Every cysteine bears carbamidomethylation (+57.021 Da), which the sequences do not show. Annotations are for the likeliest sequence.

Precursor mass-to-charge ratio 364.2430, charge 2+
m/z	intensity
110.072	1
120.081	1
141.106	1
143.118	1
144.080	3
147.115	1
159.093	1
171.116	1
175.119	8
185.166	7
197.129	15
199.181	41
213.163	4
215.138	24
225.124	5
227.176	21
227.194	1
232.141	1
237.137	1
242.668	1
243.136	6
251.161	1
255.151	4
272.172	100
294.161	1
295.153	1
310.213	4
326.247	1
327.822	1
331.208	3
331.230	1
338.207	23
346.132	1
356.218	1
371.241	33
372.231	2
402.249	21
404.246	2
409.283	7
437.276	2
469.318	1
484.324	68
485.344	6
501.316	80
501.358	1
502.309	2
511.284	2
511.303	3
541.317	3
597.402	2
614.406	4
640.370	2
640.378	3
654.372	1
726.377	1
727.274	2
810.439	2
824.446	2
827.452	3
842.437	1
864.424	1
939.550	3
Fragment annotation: 175.119 -> y1, 232.141 -> y2, 331.208 -> y3, 402.249 -> y4, 501.316 -> y5, 251.161 -> y5++, 614.406 -> y6, 227.176 -> b2, 326.247 -> b3, 199.181 -> a2
Sequences that fit:
1. LIVAVGR, probability 99%
Modifications: none
Elemental formula: C33H62N10O8
Calculated mass: 726.4752 Da
Backbone bonds with an ion: 6 of 6
Measured neutral mass: 726.471 Da
Residues whose order the peaks leave open: none

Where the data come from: The digestion used trypsin. These spectra were measured on Orbitrap Fusion.